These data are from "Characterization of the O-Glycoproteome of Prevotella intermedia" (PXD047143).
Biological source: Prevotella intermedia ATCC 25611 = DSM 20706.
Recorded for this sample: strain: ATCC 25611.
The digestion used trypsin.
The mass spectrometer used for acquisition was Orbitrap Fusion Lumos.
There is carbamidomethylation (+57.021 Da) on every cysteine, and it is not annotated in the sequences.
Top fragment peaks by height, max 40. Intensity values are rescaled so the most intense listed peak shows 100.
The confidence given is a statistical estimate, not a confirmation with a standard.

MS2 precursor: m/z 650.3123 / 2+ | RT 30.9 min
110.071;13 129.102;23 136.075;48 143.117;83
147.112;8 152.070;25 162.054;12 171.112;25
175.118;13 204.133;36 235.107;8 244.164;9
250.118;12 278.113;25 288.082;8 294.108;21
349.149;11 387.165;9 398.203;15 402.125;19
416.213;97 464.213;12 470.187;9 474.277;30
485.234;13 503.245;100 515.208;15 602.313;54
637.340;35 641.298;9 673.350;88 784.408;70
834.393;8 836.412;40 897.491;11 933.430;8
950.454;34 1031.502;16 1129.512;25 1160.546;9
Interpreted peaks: nothing assigned
Peptide: no peptide assigned